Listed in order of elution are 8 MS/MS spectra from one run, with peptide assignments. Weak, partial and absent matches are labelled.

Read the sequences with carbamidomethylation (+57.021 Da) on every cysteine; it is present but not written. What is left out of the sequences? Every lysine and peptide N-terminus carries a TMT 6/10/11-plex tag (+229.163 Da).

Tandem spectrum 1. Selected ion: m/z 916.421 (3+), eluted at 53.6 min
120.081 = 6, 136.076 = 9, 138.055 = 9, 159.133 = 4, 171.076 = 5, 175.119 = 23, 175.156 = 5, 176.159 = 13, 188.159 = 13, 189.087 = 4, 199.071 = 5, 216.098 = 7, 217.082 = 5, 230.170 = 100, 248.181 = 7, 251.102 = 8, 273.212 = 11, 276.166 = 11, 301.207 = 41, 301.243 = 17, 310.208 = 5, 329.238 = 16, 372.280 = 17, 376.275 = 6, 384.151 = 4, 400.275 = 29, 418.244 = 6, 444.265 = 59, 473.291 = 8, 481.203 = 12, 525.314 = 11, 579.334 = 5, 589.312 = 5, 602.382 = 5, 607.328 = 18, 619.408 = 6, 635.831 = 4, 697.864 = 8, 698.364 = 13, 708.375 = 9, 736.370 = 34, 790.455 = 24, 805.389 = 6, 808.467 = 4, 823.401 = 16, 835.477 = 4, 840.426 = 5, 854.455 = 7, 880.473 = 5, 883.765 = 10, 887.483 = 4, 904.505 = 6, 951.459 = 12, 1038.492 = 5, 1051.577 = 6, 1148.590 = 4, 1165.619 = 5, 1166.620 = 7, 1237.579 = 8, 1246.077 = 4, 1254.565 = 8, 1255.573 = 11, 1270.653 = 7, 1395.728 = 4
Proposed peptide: VDYESQSTDTQNFS[Phospho]SESKR isolated at M+1 (0.95)
Precursor neutral mass: 2746.241 Da (M+1 peak) | Stretches of unproven order: T8-D9, T10-S14, S15-E16, S17-K18
Assignments:
175.119 y1
619.408 y3
310.208 y3^2
835.477 y5
418.244 y5^2
329.238 b1
444.265 b2
607.328 b3
736.370 b4
823.401 b5
951.459 b6
1038.492 b7
1254.565 b9
602.382 y3-NH3
904.505 y6-H3PO4
1051.577 y7-H3PO4
1165.619 y8-H3PO4
697.864 y10-H3PO4^2
589.312 b3-H2O
805.389 b5-H2O
1237.579 b18-H3PO4^2
301.243 a1
579.334 a3
708.375 a4
171.076 int(ST-H2O)
189.087 int(ST)
199.071 int(ES-H2O)
216.098 int(SQ)
217.082 int(ES)
120.081 imm(F)
136.076 imm(Y)
230.170 cleaved tag
698.364 y10-H3PO4^2 iso1
1166.620 y8-H3PO4 iso1
1255.573 b9 iso1

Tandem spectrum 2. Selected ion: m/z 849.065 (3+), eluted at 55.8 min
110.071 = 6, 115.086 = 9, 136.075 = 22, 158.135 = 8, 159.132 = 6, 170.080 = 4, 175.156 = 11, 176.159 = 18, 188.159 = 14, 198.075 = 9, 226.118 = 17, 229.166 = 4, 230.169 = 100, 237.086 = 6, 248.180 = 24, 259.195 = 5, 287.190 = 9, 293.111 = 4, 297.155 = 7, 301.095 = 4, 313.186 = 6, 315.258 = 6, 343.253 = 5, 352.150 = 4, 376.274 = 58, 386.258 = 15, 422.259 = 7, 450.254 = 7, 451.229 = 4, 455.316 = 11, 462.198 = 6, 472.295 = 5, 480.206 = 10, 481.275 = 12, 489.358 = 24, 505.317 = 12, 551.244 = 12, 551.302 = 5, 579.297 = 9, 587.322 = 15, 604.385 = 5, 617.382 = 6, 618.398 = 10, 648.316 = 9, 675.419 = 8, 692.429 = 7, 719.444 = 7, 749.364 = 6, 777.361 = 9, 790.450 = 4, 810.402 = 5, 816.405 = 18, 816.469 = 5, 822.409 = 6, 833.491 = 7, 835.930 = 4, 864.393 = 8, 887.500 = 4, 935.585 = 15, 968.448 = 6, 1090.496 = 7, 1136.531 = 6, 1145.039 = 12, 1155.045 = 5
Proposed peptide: GYES[Phospho]ESSRYESQNTELK (0.85)
Precursor neutral mass: 2544.173 Da | Stretches of unproven order: S4-E5, S6-S11
Assignments:
376.274 y1
489.358 y2
618.398 y3
719.444 y4
833.491 y5
481.275 y6^2
835.930 y12^2
287.190 b1
450.254 b2
579.297 b3
816.469 y5-NH3
648.316 b4-H3PO4
777.361 b5-H3PO4
864.393 b6-H3PO4
259.195 a1
422.259 a2
551.302 a3
816.405 prec-H3PO4^3
136.075 imm(Y)
230.169 cleaved tag

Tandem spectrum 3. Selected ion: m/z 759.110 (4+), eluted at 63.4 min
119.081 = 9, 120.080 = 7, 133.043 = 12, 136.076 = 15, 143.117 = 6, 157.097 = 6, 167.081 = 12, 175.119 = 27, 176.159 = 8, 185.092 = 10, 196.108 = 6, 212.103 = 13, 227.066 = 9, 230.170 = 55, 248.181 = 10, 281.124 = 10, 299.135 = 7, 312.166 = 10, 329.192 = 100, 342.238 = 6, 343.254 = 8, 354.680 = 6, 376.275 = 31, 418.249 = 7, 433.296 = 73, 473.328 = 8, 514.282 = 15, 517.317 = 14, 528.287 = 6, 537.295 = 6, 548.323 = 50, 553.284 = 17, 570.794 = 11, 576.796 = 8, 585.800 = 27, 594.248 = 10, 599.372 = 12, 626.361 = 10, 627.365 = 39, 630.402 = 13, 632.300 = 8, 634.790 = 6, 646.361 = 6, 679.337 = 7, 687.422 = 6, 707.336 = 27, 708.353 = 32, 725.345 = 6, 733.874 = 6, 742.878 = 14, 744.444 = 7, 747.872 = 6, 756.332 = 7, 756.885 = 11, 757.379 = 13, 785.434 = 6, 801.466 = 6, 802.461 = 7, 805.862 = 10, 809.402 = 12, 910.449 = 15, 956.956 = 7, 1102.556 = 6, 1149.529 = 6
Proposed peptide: LSSERPS[Phospho]SDGEGVVENGITTCN[Deamidated]GK isolated at M+1 (0.90)
Precursor neutral mass: 3032.411 Da (M+1 peak) | Stretches of unproven order: P6-D9, G10-G12, V14-I18
Assignments:
376.275 y1
433.296 y2
548.323 y3
708.353 y4
354.680 y4^2
809.402 y5
910.449 y6
343.254 b1
517.317 b3
646.361 b4
802.461 b5
634.790 b9^2
756.332 b12^2
805.862 b13^2
785.434 b5-NH3
528.287 b8-H3PO4^2
585.800 b9-H3PO4^2
707.336 b12-H3PO4^2
133.043 imm(C(cam))
230.170 cleaved tag

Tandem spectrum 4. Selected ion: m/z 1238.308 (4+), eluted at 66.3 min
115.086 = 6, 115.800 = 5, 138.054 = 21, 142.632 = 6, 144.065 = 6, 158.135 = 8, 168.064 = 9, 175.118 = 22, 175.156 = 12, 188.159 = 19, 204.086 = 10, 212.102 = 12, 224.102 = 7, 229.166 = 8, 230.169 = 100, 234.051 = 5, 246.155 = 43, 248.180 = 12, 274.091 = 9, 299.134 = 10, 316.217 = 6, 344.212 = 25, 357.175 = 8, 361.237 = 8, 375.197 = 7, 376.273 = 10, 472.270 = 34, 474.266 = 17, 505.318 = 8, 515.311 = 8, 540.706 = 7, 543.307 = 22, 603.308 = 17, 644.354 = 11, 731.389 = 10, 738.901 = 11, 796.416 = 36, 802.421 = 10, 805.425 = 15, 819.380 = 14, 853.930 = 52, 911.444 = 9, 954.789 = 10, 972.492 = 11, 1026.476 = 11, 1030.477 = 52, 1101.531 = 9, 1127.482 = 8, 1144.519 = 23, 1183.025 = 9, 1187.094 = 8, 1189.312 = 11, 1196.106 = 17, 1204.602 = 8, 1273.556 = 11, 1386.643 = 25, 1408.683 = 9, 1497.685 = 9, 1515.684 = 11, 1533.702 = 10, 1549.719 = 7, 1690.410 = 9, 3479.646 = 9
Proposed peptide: NQATSATSEKDN[Deamidated]DDDQS[Phospho]DKGT[Phospho]YTIELENPNSEEVEAR isolated at M+1 (0.85)
Precursor neutral mass: 4949.203 Da (M+1 peak) | Stretches of unproven order: T7-K10, Q16-I24, P29-N30, S31-E32
Assignments:
175.118 y1
246.155 y2
375.197 y3
474.266 y4
603.308 y5
819.380 y7
1030.477 y9
1144.519 y10
1273.556 y11
1386.643 y12
1515.684 y13
344.212 b1
472.270 b2
543.307 b3
644.354 b4
731.389 b5
802.421 b6
738.901 b10^2
796.416 b11^2
853.930 b12^2
911.444 b13^2
1026.476 b15^2
1127.482 y10-NH3
1497.685 y13-H2O
972.492 b8-H2O
1101.531 b9-H2O
316.217 a1
515.311 a3
212.102 int(NP)
299.134 int(PNS)
357.175 int(LEN)
230.169 cleaved tag

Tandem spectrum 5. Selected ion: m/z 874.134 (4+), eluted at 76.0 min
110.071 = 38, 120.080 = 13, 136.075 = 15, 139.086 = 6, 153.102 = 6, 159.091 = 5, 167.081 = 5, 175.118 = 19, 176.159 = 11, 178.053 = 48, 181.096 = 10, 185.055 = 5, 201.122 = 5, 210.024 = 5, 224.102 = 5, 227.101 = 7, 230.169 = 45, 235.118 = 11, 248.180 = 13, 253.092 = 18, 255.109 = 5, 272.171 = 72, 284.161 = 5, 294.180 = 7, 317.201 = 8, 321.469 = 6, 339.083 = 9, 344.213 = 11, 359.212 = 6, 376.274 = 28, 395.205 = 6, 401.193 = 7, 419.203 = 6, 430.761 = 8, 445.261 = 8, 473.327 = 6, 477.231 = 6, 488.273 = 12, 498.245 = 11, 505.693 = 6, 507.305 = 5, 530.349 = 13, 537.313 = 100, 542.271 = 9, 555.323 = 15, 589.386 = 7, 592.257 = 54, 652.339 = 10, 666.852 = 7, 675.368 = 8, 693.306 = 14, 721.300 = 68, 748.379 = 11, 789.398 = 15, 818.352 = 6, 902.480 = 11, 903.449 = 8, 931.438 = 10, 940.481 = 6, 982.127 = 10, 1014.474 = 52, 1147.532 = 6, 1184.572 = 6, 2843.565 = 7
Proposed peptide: SCDEPLT[Phospho]PPPHS[Phospho]PTSM[Oxidation]LQLIHDPVS[Phospho]PR (0.65); alternatively SCDEPLT[Phospho]PPPHSPTS[Phospho]M[Oxidation]LQLIHDPVS[Phospho]PR (0.10); alternatively SCDEPLT[Phospho]PPPHSPT[Phospho]SM[Oxidation]LQLIHDPVS[Phospho]PR (0.05); alternatively SCDEPLTPPPHS[Phospho]PTS[Phospho]M[Oxidation]LQLIHDPVS[Phospho]PR (0.05)
Precursor neutral mass: 3492.507 Da
Assignments (top candidate):
175.118 y1
272.171 y2
317.201 b1
477.231 b2
592.257 b3
721.300 b4
818.352 b5
931.438 b6
537.313 y5-H3PO4
652.339 y6-H3PO4
789.398 y7-H3PO4
395.205 y7-H3PO4^2
902.480 y8-H3PO4
1014.474 b7-H3PO4
693.306 a4
227.101 int(EP)
235.118 int(PH)
253.092 int(HD)
110.071 imm(H)
230.169 cleaved tag

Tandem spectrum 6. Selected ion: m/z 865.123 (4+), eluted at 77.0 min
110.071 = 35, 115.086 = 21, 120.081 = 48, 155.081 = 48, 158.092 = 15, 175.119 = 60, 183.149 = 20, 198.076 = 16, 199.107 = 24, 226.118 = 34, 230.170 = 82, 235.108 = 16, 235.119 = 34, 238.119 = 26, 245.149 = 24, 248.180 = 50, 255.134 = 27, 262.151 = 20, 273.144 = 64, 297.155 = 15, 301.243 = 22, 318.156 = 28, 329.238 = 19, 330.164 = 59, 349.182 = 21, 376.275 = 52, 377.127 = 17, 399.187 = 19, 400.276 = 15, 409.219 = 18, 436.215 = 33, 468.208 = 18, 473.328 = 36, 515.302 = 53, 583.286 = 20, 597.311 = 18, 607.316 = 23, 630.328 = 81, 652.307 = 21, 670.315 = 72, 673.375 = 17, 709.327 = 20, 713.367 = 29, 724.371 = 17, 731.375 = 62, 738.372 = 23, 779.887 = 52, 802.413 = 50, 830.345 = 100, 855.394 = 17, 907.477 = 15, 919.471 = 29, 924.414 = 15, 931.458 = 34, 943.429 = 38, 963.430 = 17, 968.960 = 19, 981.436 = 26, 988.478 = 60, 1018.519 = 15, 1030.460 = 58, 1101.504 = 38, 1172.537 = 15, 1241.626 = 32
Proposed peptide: VADDTAEGLS[Phospho]APHT[Phospho]PVT[Phospho]PGAASLCSFSSSR (0.95)
Precursor neutral mass: 3456.463 Da | Stretches of unproven order: L9-G19
Assignments:
175.119 y1
262.151 y2
349.182 y3
436.215 y4
583.286 y5
670.315 y6
830.345 y7
943.429 y8
1030.460 y9
1101.504 y10
1172.537 y11
329.238 b1
400.276 b2
515.302 b3
630.328 b4
731.375 b5
802.413 b6
931.458 b7
988.478 b8
158.092 y1-NH3
652.307 y6-H2O
713.367 b5-H2O
1241.626 b11-H3PO4
738.372 b13-H3PO4^2
301.243 a1
155.081 int(PG)
226.118 int(PGA)
235.108 int(SF)
235.119 int(PH)
297.155 int(PGAA)
110.071 imm(H)
120.081 imm(F)
230.170 cleaved tag

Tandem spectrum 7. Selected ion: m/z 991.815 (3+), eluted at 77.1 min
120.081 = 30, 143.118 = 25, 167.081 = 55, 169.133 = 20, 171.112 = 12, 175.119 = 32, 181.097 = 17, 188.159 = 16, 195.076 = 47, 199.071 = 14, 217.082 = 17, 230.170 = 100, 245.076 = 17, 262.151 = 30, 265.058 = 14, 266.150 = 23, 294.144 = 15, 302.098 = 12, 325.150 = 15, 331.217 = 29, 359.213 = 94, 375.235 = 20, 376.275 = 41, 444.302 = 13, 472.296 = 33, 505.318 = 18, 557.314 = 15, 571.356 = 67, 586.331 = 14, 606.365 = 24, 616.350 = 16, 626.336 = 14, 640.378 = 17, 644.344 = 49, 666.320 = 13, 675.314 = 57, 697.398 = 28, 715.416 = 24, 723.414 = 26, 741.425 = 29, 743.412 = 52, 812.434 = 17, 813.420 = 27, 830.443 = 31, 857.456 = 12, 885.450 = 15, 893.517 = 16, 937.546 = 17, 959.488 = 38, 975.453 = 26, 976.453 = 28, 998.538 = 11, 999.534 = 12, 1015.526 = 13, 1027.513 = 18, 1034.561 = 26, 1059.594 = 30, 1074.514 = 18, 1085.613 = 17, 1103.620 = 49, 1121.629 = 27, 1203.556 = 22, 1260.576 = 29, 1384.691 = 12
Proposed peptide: EPTSVSENEGIS[Phospho]TIPSPVTS[Phospho]PVLSR isolated at M+1 (0.45); alternatively EPTSVSENEGIST[Phospho]IPSPVTS[Phospho]PVLSR isolated at M+1 (0.35); alternatively EPTSVSENEGISTIPS[Phospho]PVTS[Phospho]PVLSR isolated at M+1 (0.15)
Precursor neutral mass: 2972.423 Da (M+1 peak)
Assignments (top candidate):
175.119 y1
262.151 y2
375.235 y3
571.356 y5
359.213 b1
557.314 b3
644.344 b4
743.412 b5
830.443 b6
959.488 b7
640.378 y6-H3PO4
741.425 y7-H3PO4
937.546 y9-H3PO4
1121.629 y11-H3PO4
626.336 b4-H2O
812.434 b6-H2O
331.217 a1
616.350 a4
715.416 a5
230.170 cleaved tag

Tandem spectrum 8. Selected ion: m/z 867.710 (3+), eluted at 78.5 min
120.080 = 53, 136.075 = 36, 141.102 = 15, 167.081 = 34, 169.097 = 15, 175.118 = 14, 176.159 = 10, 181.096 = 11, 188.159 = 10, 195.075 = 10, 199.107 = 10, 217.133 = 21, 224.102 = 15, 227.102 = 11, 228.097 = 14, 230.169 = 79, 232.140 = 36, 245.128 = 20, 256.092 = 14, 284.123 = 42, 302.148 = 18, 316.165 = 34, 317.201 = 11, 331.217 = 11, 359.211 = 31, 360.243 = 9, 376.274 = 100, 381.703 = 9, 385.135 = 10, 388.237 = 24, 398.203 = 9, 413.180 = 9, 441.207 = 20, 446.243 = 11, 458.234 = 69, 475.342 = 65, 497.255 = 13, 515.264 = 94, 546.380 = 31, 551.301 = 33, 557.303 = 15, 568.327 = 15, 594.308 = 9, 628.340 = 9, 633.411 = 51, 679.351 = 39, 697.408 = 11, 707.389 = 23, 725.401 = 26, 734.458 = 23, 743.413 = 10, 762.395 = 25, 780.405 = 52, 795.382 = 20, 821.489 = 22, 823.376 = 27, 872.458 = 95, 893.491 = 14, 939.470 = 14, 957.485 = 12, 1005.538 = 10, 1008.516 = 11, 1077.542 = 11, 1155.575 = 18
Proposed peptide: ESS[Phospho]PLYS[Phospho]PTFS[Phospho]DSTSAVK (0.60); alternatively ESS[Phospho]PLY[Phospho]S[Phospho]PTFSDSTSAVK (0.10); alternatively ESS[Phospho]PLYS[Phospho]PT[Phospho]FSDSTSAVK (0.10); alternatively ESS[Phospho]PLY[Phospho]SPTFS[Phospho]DSTSAVK (0.10)
Precursor neutral mass: 2600.108 Da
Assignments (top candidate):
376.274 y1
475.342 y2
546.380 y3
633.411 y4
734.458 y5
821.489 y6
359.211 b1
446.243 b2
823.376 b5
1005.538 y8-H3PO4
515.264 b3-H3PO4
725.401 b5-H3PO4
331.217 a1
795.382 a5
120.080 imm(F)
136.075 imm(Y)
230.169 cleaved tag

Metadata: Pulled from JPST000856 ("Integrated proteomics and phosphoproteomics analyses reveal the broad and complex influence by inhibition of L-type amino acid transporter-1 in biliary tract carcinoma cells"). This sample is of Homo sapiens origin. Conditions of this sample: strain: KKU-100; material: biliary tract cancer cells; extract: IMAC phosphopeptide enrichment. Proteolytic enzyme: trypsin. MS/MS acquired on Q Exactive.